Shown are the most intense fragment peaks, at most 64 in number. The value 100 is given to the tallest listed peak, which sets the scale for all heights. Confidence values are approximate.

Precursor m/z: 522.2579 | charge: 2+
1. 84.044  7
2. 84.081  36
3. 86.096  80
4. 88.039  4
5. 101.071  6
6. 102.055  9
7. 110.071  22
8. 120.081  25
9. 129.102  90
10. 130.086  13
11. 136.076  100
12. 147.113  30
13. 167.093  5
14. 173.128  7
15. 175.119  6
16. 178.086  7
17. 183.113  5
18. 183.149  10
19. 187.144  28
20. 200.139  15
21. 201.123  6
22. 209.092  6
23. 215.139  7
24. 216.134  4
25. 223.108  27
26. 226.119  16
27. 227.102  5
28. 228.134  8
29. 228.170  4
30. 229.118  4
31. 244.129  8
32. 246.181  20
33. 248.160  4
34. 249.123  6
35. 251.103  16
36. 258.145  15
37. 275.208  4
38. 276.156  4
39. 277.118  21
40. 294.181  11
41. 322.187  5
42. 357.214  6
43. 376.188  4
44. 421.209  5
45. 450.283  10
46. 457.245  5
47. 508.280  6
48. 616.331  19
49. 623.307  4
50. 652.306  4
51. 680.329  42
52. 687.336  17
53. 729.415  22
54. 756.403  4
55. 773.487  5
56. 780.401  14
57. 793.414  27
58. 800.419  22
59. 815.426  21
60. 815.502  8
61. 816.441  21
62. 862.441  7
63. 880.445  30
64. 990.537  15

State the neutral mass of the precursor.
Taking the proton mass 1.00728 off the m/z and then multiplying by 2 gives 1042.501 Da.

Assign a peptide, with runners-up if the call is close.
YSIGDM[+15.9949]LTK, near certain

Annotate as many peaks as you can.
84.081 → K-NH3 immonium
86.096 → L/I immonium
88.039 → D immonium
129.102 → y1-H2O
130.086 → y1-NH3
136.076 → Y immonium
147.113 → y1
223.108 → a2
248.160 → y2
251.103 → b2
258.145 → int(SIG)
421.209 → b4
508.280 → y4
616.331 → y6-CH4SO
623.307 → y5
680.329 → y6
729.415 → y7-CH4SO
793.414 → y7
816.441 → y8-CH4SO
862.441 → y8-H2O
880.445 → y8

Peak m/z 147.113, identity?
m/z 147.113 corresponds to y1, i.e. the last residue (K), charge 1+.

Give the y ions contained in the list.
y1, y2, y4, y5, y6, y7 and y8.

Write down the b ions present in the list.
b2 and b4.

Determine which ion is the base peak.
m/z 136.076: Y immonium, the immonium ion of tyrosine.